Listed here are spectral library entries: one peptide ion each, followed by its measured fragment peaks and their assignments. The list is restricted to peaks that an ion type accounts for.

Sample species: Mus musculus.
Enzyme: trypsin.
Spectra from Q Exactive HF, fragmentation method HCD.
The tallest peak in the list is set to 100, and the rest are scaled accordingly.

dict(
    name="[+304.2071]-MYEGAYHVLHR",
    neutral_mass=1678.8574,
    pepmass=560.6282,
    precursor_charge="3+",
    peak_list=[
    (952.515,31,"y8"),
    (856.422,44,"b5"),
    (824.453,14,"y6"),
    (785.383,48,"b4"),
    (728.367,10,"b3"),
    (661.392,41,"y5"),
    (599.321,41,"b2"),
    (524.331,62,"y4"),
    (436.256,37,"b1"),
    (425.264,38,"y3"),
    (331.199,25,"y5^2+"),
    (312.178,12,"y2"),
    (305.215,7,"tag ion"),
    (175.120,50,"y1"),
    (136.076,56,"immonium Y"),
    (110.072,100,"immonium H"),
    (102.056,27,"immonium E")
]
)
Estimated confidence: 0.99

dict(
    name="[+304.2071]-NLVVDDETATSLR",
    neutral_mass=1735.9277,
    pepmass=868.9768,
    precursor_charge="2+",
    peak_list=[
    (1318.681,15,"y12"),
    (1205.613,16,"y11"),
    (1106.537,21,"y10"),
    (1007.470,24,"y9"),
    (892.442,77,"y8"),
    (777.415,100,"y7"),
    (730.486,15,"b4"),
    (648.373,16,"y6"),
    (631.414,52,"b3"),
    (532.344,26,"b2"),
    (419.260,30,"b1"),
    (175.120,96,"y1"),
    (158.093,19,"y1-17")
]
)
Estimated confidence: 0.99

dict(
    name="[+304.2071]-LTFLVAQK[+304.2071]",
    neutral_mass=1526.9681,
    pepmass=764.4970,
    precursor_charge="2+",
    peak_list=[
    (1110.689,13,"y7"),
    (949.610,13,"b6"),
    (878.573,61,"b5"),
    (779.503,100,"b4"),
    (751.506,15,"a4"),
    (749.489,13,"y4"),
    (666.419,59,"b3"),
    (650.420,53,"y3"),
    (648.412,14,"b3-18"),
    (638.424,12,"a3"),
    (579.380,28,"y2"),
    (519.349,40,"b2"),
    (451.322,45,"y1"),
    (418.300,42,"b1"),
    (390.305,11,"a1"),
    (305.216,37,"tag ion"),
    (249.125,10,"internal TF"),
    (120.082,10,"immonium F")
]
)
Estimated confidence: 0.99

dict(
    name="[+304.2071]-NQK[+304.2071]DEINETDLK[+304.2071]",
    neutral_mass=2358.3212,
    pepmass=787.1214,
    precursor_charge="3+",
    peak_list=[
    (1380.726,7,"y9"),
    (1265.697,24,"y8"),
    (1136.656,8,"y7"),
    (1094.657,7,"b4"),
    (1023.568,29,"y6"),
    (955.024,7,"b11^2+"),
    (909.528,9,"y5"),
    (898.476,49,"b10^2+"),
    (889.964,10,"b10-17^2+"),
    (790.437,10,"b8^2+"),
    (781.444,19,"p-17^3+"),
    (780.484,42,"y4"),
    (725.917,23,"b7^2+"),
    (679.435,37,"y3"),
    (668.892,7,"b6^2+"),
    (612.352,69,"b5^2+"),
    (564.407,100,"y2"),
    (547.830,64,"b4^2+"),
    (547.320,19,"b2"),
    (519.324,7,"a2"),
    (451.322,91,"y1"),
    (419.260,18,"b1"),
    (305.215,35,"tag ion")
]
)
Estimated confidence: 0.99

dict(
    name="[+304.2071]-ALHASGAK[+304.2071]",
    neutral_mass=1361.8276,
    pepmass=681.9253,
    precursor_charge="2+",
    peak_list=[
    (987.596,18,"y7"),
    (912.528,20,"b7"),
    (884.532,7,"a7"),
    (874.512,51,"y6"),
    (856.500,3,"y6-18"),
    (841.490,20,"b6"),
    (784.467,17,"b5"),
    (766.458,9,"b5-18"),
    (756.472,6,"a5"),
    (737.452,70,"y5"),
    (719.440,5,"y5-18"),
    (697.436,44,"b4"),
    (669.442,9,"a4"),
    (666.414,74,"y4"),
    (648.404,3,"y4-18"),
    (626.398,87,"b3"),
    (598.403,41,"a3"),
    (579.381,38,"y3"),
    (522.359,17,"y2"),
    (489.338,87,"b2"),
    (461.343,15,"a2"),
    (451.322,37,"y1"),
    (437.760,3,"y6^2+"),
    (376.252,100,"b1"),
    (348.257,26,"a1"),
    (322.189,11,"internal LHA"),
    (305.215,30,"tag ion"),
    (251.151,8,"internal LH"),
    (209.104,9,"internal HA"),
    (181.109,2,"internal HA-28"),
    (110.072,13,"immonium H")
]
)
Estimated confidence: 0.99